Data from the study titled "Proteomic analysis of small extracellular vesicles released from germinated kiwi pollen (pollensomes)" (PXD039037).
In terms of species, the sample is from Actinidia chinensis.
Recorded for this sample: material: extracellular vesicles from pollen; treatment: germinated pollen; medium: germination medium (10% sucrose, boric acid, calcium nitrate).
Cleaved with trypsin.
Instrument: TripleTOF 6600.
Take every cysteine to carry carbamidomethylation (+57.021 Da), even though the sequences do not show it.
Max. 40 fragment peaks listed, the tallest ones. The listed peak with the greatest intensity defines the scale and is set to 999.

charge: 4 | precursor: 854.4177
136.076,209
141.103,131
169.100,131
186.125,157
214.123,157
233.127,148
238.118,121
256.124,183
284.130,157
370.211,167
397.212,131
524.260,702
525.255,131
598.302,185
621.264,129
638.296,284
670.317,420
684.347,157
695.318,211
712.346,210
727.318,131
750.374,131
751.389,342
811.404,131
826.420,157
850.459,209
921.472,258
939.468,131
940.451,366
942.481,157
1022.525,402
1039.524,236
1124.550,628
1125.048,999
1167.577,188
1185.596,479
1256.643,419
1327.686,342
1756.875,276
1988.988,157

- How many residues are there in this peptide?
  The peptide is 32 residues long.

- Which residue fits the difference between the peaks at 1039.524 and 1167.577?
  A difference of 128.053 is observed; it matches glutamine (Q), residue mass 128.059.

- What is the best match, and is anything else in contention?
  LDPASWGVNVQPYSGSPANFAAYTAVLNPHDR, probability 99%

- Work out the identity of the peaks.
  1125.048 (y21++ 13C) | 524.260 (y4+) | 1124.550 (y21++) | 1185.596 (y10+) | 670.317 (b6+) | 1256.643 (y11+) | 1022.525 (y9+) | 940.451 (b9+) | 751.389 (y6+) | 1327.686 (y12+) | 638.296 (y5+) | 1756.875 (y16+) | 921.472 (y8+) | 1039.524 (b10+) | 136.076 (imm(Y)) | 850.459 (y7+) | 1167.577 (b11+) | 598.302 (internal PASWGV) | 370.211 (internal GVNV) | 826.420 (b8+) | 397.212 (b4+) | 621.264 (y5-NH3+)